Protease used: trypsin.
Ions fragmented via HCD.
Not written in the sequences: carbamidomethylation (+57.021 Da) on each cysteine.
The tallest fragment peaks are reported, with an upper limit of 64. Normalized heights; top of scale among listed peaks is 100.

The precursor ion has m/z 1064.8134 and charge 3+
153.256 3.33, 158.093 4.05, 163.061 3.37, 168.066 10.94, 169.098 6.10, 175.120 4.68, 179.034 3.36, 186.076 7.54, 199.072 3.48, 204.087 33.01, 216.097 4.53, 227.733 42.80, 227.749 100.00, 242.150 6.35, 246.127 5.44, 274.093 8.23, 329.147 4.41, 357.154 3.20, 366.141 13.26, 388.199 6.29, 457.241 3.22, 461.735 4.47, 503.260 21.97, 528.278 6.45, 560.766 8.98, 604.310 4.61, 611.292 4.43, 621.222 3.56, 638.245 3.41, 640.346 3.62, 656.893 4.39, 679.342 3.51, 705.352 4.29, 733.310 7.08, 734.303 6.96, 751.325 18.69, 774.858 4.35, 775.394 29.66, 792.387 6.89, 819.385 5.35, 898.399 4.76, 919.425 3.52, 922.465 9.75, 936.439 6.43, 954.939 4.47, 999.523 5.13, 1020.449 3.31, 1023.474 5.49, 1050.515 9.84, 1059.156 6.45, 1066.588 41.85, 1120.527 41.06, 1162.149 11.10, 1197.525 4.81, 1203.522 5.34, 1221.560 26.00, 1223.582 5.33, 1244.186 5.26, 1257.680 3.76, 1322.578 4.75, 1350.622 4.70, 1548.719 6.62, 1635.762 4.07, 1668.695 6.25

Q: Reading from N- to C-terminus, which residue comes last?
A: R, that is, arginine.

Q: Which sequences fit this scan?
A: SGSEYNLPAFMSLCSPTETPSGSSTTPSSGR
Confidence: highly likely

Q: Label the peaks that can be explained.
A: {"y(1)-NH3": 158.093, "y(1)": 175.120, "PSGS internal": 329.147, "y(4)-H2O": 388.199, "y(5)": 503.260, "y(12)++": 560.766, "y(6)": 604.310, "y(13)++": 611.292, "b(6)-NH3": 621.222, "b(6)": 638.245, "y(7)": 705.352, "b(7)-H2O": 733.310, "b(7)-NH3": 734.303, "b(7)": 751.325, "y(16)++": 774.858, "y(8)": 792.387, "y(18)++": 898.399, "b(9)": 919.425, "y(10)": 936.439, "y(19)++": 954.939, "y(11)": 1023.474, "y(12)": 1120.527, "b(11)": 1197.525, "y(13)": 1221.560, "y(14)": 1350.622, "y(16)": 1548.719, "y(17)": 1635.762}

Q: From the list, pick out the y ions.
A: y1, y5, y6, y7, y8, y10, y11, y12, y13, y14, y16, y17, y18 and y19.

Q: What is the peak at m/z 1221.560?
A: m/z 1221.560 is assigned as y(13), that is, the last 13 residues (TPSGSSTTPSSGR), charge 1+.

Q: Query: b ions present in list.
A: b6, b7, b9 and b11.

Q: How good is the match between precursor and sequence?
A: Referenced to the computed m/z of 1064.8081, the error is +5.0 ppm.